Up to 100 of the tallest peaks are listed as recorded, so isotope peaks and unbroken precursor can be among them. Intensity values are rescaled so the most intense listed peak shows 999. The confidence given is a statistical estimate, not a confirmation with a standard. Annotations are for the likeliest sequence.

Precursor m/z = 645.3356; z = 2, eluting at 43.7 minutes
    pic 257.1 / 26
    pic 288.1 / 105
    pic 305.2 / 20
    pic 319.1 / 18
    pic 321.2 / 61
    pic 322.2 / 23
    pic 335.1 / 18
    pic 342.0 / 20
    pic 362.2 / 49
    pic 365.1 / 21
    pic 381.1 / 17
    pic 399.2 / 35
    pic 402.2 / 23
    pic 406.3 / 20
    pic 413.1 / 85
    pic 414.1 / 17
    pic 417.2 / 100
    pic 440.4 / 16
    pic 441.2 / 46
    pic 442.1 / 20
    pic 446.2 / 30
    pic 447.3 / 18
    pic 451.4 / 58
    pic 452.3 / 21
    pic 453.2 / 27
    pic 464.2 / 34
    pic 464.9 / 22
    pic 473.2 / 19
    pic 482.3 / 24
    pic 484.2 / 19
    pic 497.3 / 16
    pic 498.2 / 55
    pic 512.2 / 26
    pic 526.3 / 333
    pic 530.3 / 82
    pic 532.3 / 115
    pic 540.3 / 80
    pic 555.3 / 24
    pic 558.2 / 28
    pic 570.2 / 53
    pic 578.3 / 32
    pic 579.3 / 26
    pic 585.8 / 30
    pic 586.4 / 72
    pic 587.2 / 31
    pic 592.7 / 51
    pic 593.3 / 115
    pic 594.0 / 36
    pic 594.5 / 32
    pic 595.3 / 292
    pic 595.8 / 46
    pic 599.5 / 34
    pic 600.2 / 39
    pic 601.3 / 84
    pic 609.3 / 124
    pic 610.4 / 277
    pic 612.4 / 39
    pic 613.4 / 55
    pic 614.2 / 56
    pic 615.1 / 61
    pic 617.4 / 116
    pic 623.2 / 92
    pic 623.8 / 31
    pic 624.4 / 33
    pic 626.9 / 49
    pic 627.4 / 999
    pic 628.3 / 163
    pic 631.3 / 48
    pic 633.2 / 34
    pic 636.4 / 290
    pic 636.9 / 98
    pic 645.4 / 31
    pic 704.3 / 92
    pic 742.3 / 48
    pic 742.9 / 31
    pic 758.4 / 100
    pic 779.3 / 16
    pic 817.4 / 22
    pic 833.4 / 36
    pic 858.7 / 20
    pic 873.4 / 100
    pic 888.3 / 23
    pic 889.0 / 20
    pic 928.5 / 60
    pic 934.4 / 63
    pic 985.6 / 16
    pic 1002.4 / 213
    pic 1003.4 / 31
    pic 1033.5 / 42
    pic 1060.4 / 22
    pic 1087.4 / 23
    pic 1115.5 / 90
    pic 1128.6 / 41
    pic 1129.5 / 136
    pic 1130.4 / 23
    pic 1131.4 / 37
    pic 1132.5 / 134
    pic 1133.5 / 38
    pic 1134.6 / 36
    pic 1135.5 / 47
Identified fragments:
- y2, 288.1
- b1, 362.2
- y3-H2O, 399.2
- y3, 417.2
- b2-H2O, 441.2
- y4, 532.3
- p-H2O 2+, 636.4
- b5, 758.4
- b6, 873.4
- y8, 928.5
- b7, 1002.4
- b7 isotope, 1003.4
- b8, 1115.5
Peptide: [TMTpro]-GPPSDDEIR 98%
Error: -1.3 ppm | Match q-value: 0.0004 | Neutral mass: 1288.657 Da

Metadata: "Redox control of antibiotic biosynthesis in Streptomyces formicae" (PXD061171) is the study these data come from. Derived from Streptomyces formicae. Sample conditions: material: whole-cell biomass; medium: SFM agar; time: 5 days growth. The proteins underwent trypsin digestion. Instrument: Orbitrap Eclipse; fragmentation: CID. The fragment scans are low resolution (about ±0.5 m/z).